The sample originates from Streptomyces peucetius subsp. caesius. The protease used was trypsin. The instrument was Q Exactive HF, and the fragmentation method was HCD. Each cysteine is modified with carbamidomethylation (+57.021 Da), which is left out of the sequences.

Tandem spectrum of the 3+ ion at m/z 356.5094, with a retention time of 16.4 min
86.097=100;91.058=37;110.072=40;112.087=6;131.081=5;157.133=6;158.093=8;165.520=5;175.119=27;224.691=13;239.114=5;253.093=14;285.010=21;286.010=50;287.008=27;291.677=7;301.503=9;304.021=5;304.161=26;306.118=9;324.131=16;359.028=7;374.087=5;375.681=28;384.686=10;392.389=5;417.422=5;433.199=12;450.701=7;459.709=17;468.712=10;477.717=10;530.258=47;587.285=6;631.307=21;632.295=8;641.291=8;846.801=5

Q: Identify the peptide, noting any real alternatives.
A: IADHTPEER
Certainty: 99%

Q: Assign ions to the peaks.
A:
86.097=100 [Imm-L/I];91.058=37 [?];110.072=40 [Imm-H];112.087=6 [Imm-R-17];131.081=5 [?];157.133=6 [a2];158.093=8 [y1-17];165.520=5 [?];175.119=27 [y1];224.691=13 [?];239.114=5 [internal-HT];253.093=14 [internal-DH];285.010=21 [?];286.010=50 [?];287.008=27 [?];291.677=7 [?];301.503=9 [?];304.021=5 [?];304.161=26 [y2];306.118=9 [?];324.131=16 [internal-ADH];359.028=7 [?];374.087=5 [?];375.681=28 [y6-18(2+)];384.686=10 [y6(2+)];392.389=5 [?];417.422=5 [?];433.199=12 [?];450.701=7 [?];459.709=17 [?];468.712=10 [y8-18(2+)];477.717=10 [y8(2+)];530.258=47 [y4];587.285=6 [?];631.307=21 [y5];632.295=8 [?];641.291=8 [?];846.801=5 [?]